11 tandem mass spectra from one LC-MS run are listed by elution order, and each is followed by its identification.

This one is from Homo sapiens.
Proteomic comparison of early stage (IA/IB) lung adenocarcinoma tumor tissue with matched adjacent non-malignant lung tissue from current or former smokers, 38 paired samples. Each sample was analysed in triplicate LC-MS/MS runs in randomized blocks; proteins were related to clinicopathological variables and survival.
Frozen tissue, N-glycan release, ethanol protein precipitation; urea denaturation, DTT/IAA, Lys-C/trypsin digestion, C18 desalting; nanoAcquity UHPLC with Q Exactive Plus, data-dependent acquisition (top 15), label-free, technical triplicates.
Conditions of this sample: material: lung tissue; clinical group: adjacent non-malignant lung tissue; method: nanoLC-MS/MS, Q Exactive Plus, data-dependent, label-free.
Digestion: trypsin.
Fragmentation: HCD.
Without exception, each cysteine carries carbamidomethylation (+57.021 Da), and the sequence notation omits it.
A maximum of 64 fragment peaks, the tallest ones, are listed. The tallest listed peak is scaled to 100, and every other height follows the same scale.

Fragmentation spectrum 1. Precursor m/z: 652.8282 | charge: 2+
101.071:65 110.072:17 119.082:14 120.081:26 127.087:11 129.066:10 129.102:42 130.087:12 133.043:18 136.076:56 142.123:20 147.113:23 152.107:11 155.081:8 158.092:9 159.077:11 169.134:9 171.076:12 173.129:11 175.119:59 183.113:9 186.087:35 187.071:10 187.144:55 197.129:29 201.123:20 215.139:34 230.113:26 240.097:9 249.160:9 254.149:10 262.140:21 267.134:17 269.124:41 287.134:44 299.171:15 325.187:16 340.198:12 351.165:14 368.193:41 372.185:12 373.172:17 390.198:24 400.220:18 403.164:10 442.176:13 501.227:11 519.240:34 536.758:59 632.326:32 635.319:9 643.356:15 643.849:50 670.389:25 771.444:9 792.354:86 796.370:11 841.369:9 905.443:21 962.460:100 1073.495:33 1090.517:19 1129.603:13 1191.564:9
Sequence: LTQGICLEQN[+0.9840]K
Match confidence: 98%
Measured neutral mass: 1303.642 Da; Residues whose order the peaks leave open: none
Fragment assignments: y1+ at 147.113, y2+ at 262.140, y3+ at 390.198, y4+ at 519.240, y5+ at 632.326, y6+ at 792.354, y7+ at 905.443, y8+ at 962.460, y9+ at 1090.517, y10+ at 1191.564, b2+ at 215.139, b4+ at 400.220, y1-H2O+ at 129.102, y1-NH3+ at 130.087, y3-H2O+ at 372.185, y3-NH3+ at 373.172, y4-H2O+ at 501.227, y9-NH3+ at 1073.495, y9-H2O++ at 536.758, b2-H2O+ at 197.129, b3-H2O+ at 325.187, a2+ at 187.144, QG-CO internal at 158.092, QG internal at 186.087, TQ internal at 230.113, TQG-H2O internal at 269.124, TQG internal at 287.134, QGI internal at 299.171, CLE internal at 403.164, Q immonium at 101.071, C(cam) immonium at 133.043

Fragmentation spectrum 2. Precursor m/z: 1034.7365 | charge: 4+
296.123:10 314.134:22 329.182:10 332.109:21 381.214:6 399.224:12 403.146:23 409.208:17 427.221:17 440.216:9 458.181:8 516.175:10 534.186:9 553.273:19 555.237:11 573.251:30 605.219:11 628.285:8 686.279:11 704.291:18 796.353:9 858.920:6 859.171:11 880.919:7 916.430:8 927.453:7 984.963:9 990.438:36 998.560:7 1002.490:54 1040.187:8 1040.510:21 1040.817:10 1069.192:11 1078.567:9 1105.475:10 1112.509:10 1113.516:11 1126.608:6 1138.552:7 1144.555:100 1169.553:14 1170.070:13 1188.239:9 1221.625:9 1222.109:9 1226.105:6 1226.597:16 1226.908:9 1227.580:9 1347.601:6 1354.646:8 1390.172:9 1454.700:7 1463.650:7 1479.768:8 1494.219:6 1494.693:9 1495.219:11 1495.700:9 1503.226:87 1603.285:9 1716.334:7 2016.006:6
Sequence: AVASEDMPESLPEAEQLLQQHAGIKDEIDGHQDSYQR isolated at M+1
Match confidence: 90%
Measured neutral mass: 4134.917 Da (M+1 peak); Residues whose order the peaks leave open: A1-S4, P8-E9, E15-Q16, L18-Q20, G23-D26, E27-I28, G30-H31, Q32-D33, S34-R37
Fragment assignments: y4+ at 553.273, y6+ at 796.353, y8+ at 990.438, y9+ at 1105.475, y11+ at 1347.601, y15++ at 880.919, y16++ at 916.430, y17++ at 984.963, y20++ at 1169.553, y21++ at 1226.105, y23++ at 1354.646, y24++ at 1390.172, y25++ at 1454.700, y26++ at 1503.226, y26+++ at 1002.490, y27+++ at 1040.187, y28++ at 1603.285, y28+++ at 1069.192, y30++ at 1716.334, y30+++ at 1144.555, y31+++ at 1188.239, y32+++ at 1226.597, b4+ at 329.182, b6+ at 573.251, b7+ at 704.291, b12+ at 1227.580, y26-H2O++ at 1494.219, y26-NH3++ at 1494.693, b5-H2O+ at 440.216, b6-H2O+ at 555.237, b7-H2O+ at 686.279, b11-H2O+ at 1112.509, PES-H2O internal at 296.123, PES internal at 314.134, SED internal at 332.109, ASED internal at 403.146, PESL internal at 427.221, b11-H2O+ 13C at 1113.516

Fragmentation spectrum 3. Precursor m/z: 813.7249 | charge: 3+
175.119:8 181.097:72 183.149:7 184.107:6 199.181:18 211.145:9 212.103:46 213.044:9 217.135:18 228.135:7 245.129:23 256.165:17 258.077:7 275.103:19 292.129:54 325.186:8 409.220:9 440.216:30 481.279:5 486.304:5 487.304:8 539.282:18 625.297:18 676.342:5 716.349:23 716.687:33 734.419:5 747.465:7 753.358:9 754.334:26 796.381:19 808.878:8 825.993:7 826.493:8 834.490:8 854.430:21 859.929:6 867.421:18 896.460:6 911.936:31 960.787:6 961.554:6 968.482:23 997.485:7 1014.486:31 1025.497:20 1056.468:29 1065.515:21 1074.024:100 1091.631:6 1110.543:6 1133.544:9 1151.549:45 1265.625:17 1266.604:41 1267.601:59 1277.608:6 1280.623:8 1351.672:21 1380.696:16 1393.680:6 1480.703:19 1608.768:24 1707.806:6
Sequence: YQPNIDVQESIHFLESEFSR isolated at M+1
Match confidence: 90%
Measured neutral mass: 2438.153 Da (M+1 peak); Residues whose order the peaks leave open: Y1-Q2, S10-I11, S16-E17, F18-S19
Fragment assignments: y1+ at 175.119, y3+ at 409.220, y5+ at 625.297, y6+ at 754.334, y7+ at 867.421, y8+ at 1014.486, y9+ at 1151.549, y11+ at 1351.672, y11++ at 676.342, y12+ at 1480.703, y13+ at 1608.768, y14++ at 854.430, y15++ at 911.936, y16++ at 968.482, y17++ at 1025.497, y18++ at 1074.024, y18+++ at 716.349, b2+ at 292.129, y2-NH3+ at 245.129, y9-H2O+ at 1133.544, y13-NH3++ at 796.381, y18-NH3++ at 1065.515, b2-NH3+ at 275.103, PN-CO internal at 184.107, PN internal at 212.103, NI internal at 228.135, PNI internal at 325.186, PNID internal at 440.216, PNIDV internal at 539.282, y18+++ 13C at 716.687

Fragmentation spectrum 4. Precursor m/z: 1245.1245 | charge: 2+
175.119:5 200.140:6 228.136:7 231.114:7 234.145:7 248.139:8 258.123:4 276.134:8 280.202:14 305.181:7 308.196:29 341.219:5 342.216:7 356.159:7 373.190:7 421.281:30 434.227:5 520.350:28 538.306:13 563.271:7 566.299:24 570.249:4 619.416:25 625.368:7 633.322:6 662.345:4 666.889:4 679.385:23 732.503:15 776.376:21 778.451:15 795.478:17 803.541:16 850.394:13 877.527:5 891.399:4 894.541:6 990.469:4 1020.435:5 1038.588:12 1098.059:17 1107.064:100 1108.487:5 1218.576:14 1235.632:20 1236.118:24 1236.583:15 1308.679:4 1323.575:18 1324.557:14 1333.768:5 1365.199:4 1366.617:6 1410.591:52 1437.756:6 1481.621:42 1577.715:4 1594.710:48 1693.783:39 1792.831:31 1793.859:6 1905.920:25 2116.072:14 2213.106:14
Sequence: QFPPILVVLASSESEDNVEEASK isolated at M+1
Match confidence: 90%
Measured neutral mass: 2488.234 Da (M+1 peak); Residues whose order the peaks leave open: Q1-F2, P4-I5, S12-S14, S22-K23
Fragment assignments: y2+ at 234.145, y3+ at 305.181, y4+ at 434.227, y5+ at 563.271, y6+ at 662.345, y7+ at 776.376, y8+ at 891.399, y9+ at 1020.435, y12+ at 1323.575, y13+ at 1410.591, y14+ at 1481.621, y15+ at 1594.710, y16+ at 1693.783, y17+ at 1792.831, y18+ at 1905.920, y20+ at 2116.072, y21+ at 2213.106, y21++ at 1107.064, b2+ at 276.134, b3+ at 373.190, b7+ at 795.478, b8+ at 894.541, y21-H2O++ at 1098.059, b2-H2O+ at 258.123, b3-NH3+ at 356.159, b5-NH3+ at 566.299, b6-NH3+ at 679.385, b7-NH3+ at 778.451, b8-NH3+ at 877.527, a2+ at 248.139, p-H2O++ at 1235.632, p-NH3++ at 1236.118, PPI internal at 308.196, PPIL internal at 421.281, PPILV internal at 520.350, PPILVV internal at 619.416

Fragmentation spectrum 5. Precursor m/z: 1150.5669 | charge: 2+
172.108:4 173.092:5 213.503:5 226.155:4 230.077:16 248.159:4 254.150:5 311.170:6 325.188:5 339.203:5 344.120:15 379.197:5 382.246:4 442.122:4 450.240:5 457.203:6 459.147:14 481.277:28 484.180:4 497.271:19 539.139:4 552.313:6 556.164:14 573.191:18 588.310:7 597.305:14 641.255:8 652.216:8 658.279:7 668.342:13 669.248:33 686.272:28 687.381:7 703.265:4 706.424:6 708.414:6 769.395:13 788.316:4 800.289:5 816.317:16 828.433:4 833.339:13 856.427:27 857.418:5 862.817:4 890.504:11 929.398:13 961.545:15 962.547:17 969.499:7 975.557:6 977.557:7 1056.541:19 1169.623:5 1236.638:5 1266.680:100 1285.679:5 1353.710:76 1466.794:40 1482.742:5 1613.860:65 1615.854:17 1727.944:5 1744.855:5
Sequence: NDNDNIFLSPLSISTAFAMTK isolated at M+1
Match confidence: 90%
Measured neutral mass: 2299.119 Da (M+1 peak); Residues whose order the peaks leave open: N1-D2, T20-K21
Fragment assignments: y2+ at 248.159, y3+ at 379.197, y4+ at 450.240, y5+ at 597.305, y6+ at 668.342, y7+ at 769.395, y8+ at 856.427, y9+ at 969.499, y10+ at 1056.541, y11+ at 1169.623, y12+ at 1266.680, y13+ at 1353.710, y14+ at 1466.794, y15+ at 1613.860, b2+ at 230.077, b3+ at 344.120, b4+ at 459.147, b5+ at 573.191, b6+ at 686.272, b7+ at 833.339, b4-NH3+ at 442.122, b5-NH3+ at 556.164, b6-NH3+ at 669.248, b7-NH3+ at 816.317, b8-NH3+ at 929.398, a6+ at 658.279, TA internal at 173.092, NDNI internal at 457.203

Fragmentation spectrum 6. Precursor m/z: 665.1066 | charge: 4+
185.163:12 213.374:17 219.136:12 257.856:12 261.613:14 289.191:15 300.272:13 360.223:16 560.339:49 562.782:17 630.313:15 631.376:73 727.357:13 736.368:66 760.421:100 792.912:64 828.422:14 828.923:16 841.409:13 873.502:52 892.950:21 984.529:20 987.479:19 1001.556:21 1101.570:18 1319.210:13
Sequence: KSLEGDLEDLKDQIAQLEASLAAAK isolated at M+1
Match confidence: 90%
Measured neutral mass: 2656.397 Da (M+1 peak); Residues whose order the peaks leave open: K1-D6, L7-D9, L10-Q13, S20-L21, A23-K25
Fragment assignments: y3+ at 289.191, y4+ at 360.223, y6+ at 560.339, y7+ at 631.376, y8+ at 760.421, y9+ at 873.502, y10+ at 1001.556, b6+ at 630.313, b9+ at 987.479, b13++ at 736.368, b14++ at 792.912, b15++ at 828.422, y10-NH3+ at 984.529, b13-H2O++ at 727.357, b15++ 13C at 828.923

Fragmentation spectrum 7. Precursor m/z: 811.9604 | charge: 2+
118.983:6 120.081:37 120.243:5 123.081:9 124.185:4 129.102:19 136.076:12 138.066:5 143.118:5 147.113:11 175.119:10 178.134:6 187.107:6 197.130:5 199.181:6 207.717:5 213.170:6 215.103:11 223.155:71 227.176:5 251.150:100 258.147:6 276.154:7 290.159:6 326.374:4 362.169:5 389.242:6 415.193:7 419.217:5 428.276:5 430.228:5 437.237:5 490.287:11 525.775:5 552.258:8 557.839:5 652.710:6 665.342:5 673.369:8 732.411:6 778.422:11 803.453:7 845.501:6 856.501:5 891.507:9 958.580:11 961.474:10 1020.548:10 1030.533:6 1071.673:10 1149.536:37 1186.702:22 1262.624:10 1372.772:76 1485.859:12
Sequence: HLWDLLLELTLEK
Match confidence: 99%
Measured neutral mass: 1621.906 Da; Residues whose order the peaks leave open: none
Fragment assignments: y1+ at 147.113, y2+ at 276.154, y3+ at 389.242, y4+ at 490.287, y6+ at 732.411, y7+ at 845.501, y8+ at 958.580, y9+ at 1071.673, y10+ at 1186.702, y11+ at 1372.772, y12+ at 1485.859, b2+ at 251.150, b3+ at 437.237, b4+ at 552.258, b5+ at 665.342, b6+ at 778.422, b7+ at 891.507, b8+ at 1020.548, y1-H2O+ at 129.102, y2-H2O+ at 258.147, b3-H2O+ at 419.217, a2+ at 223.155, p-NH3++ at 803.453, LL-CO internal at 199.181, LL internal at 227.176

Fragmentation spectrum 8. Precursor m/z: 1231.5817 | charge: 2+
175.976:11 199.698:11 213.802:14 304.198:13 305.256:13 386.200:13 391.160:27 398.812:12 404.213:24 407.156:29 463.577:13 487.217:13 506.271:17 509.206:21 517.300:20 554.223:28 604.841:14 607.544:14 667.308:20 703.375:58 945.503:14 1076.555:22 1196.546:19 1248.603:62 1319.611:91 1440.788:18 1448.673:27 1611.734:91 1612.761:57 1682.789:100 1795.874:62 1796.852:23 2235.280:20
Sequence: YNEFLLAYEAGDMLEWIQEK
Match confidence: 99%
Measured neutral mass: 2461.149 Da; Residues whose order the peaks leave open: Y1-E3, G11-D12, L14-E15, Q18-K20
Fragment assignments: y3+ at 404.213, y4+ at 517.300, y5+ at 703.375, y7+ at 945.503, y8+ at 1076.555, y10+ at 1248.603, y11+ at 1319.611, y12+ at 1448.673, y13+ at 1611.734, y14+ at 1682.789, y15+ at 1795.874, b3+ at 407.156, b4+ at 554.223, b5+ at 667.308, y3-H2O+ at 386.200, b10-H2O+ at 1196.546, NEF internal at 391.160

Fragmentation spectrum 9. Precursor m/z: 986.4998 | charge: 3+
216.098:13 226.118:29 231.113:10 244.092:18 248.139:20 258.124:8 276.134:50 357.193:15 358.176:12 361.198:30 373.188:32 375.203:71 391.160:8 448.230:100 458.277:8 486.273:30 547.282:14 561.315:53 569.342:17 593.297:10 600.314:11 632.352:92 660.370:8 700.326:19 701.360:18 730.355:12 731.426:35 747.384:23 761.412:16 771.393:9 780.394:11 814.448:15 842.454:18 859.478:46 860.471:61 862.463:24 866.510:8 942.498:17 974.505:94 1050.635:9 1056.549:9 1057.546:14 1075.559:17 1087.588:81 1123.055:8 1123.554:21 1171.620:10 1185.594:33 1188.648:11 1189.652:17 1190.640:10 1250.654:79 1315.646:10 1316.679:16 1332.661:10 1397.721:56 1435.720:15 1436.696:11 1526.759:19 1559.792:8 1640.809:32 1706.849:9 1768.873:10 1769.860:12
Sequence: QFVPQFISQLQNEFYLDQVALSWR isolated at M+1
Match confidence: 85%
Lower-ranked matches: other, probability 15%
Measured neutral mass: 2956.478 Da (M+1 peak); Residues whose order the peaks leave open: Q1-F2, P4-Q5, S8-Q9, W23-R24
Fragment assignments: y2+ at 361.198, y3+ at 448.230, y4+ at 561.315, y5+ at 632.352, y6+ at 731.426, y7+ at 859.478, y8+ at 974.505, y9+ at 1087.588, y10+ at 1250.654, y11+ at 1397.721, y12+ at 1526.759, y13+ at 1640.809, y14+ at 1768.873, b2+ at 276.134, b3+ at 375.203, b5+ at 600.314, b6+ at 747.384, b7+ at 860.471, b9+ at 1075.559, b10+ at 1188.648, b13+ at 1559.792, b14+ at 1706.849, b2-H2O+ at 258.124, b3-H2O+ at 357.193, b3-NH3+ at 358.176, b6-NH3+ at 730.355, b7-H2O+ at 842.454, b9-H2O+ at 1057.546, b10-NH3+ at 1171.620, a2+ at 248.139, SQ internal at 216.098, PQ internal at 226.118, NE internal at 244.092, PQF internal at 373.188, NEF internal at 391.160, PQFI internal at 486.273, PQFISQ internal at 701.360, b10+ 13C at 1189.652

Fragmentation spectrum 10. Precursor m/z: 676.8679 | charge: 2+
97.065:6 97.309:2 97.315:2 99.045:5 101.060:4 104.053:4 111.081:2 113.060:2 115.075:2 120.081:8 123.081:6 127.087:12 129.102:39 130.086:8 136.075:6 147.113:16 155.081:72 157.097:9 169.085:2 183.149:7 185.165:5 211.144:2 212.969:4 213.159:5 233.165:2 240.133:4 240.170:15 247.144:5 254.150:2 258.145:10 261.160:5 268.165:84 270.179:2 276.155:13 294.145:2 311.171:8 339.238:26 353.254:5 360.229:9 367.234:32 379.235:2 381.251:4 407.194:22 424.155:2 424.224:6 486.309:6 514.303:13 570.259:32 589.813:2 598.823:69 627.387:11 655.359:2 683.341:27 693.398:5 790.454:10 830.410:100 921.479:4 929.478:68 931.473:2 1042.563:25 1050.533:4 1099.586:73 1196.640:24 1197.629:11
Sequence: [+43.0058]-LPGLVFLYMEK
Match confidence: 99%
Measured neutral mass: 1351.721 Da; Residues whose order the peaks leave open: none
Fragment assignments: y1+ at 147.113, y2+ at 276.155, y3+ at 407.194, y4+ at 570.259, y5+ at 683.341, y6+ at 830.410, y7+ at 929.478, y8+ at 1042.563, y9+ at 1099.586, y10+ at 1196.640, y10++ at 598.823, b1+ at 157.097, b2+ at 254.150, b3+ at 311.171, y1-NH3+ at 130.086, y2-H2O+ at 258.145, y10-H2O++ at 589.813, a1+ at 129.102, PG-CO internal at 127.087, PG internal at 155.081, LV-CO internal at 185.165, LV internal at 213.159, FL-CO internal at 233.165, VF internal at 247.144, FL internal at 261.160, PGL internal at 268.165, GLV internal at 270.179, LVF internal at 360.229, PGLV internal at 367.234, YME internal at 424.155, FLY internal at 424.224, PGLVF internal at 514.303, PGLVFL internal at 627.387, M immonium at 104.053, F immonium at 120.081, Y immonium at 136.075

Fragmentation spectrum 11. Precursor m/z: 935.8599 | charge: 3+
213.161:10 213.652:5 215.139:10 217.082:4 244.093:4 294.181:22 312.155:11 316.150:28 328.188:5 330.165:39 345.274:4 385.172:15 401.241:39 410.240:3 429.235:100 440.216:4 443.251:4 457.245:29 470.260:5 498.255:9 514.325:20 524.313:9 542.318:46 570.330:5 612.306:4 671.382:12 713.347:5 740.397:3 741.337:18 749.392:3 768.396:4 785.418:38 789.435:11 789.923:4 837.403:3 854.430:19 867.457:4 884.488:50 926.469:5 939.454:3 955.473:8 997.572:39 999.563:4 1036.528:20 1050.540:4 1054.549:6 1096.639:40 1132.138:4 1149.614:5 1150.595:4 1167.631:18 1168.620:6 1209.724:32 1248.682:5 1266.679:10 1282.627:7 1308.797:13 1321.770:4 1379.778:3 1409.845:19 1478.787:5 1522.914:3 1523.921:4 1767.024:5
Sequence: ITDVIPSEAINELTVLVLVNTIYFK isolated at M+1
Match confidence: 90%
Measured neutral mass: 2804.558 Da (M+1 peak); Residues whose order the peaks leave open: I1-T2, P6-E12, F24-K25
Fragment assignments: y2+ at 294.181, y3+ at 457.245, y4+ at 570.330, y5+ at 671.382, y6+ at 785.418, y7+ at 884.488, y8+ at 997.572, y9+ at 1096.639, y10+ at 1209.724, y11+ at 1308.797, y12+ at 1409.845, y13+ at 1522.914, y20++ at 1132.138, b2+ at 215.139, b3+ at 330.165, b4+ at 429.235, b5+ at 542.318, y3-NH3+ at 440.216, y6-NH3+ at 768.396, y7-NH3+ at 867.457, b3-H2O+ at 312.155, b5-H2O+ at 524.313, b14-H2O+ at 1478.787, a4+ at 401.241, a5+ at 514.325, VI internal at 213.161, TD internal at 217.082, NE internal at 244.093, TDV internal at 316.150, DVI internal at 328.188, PSEA internal at 385.172, ELTV internal at 443.251, INEL internal at 470.260, PSEAI internal at 498.255, y13+ 13C at 1523.921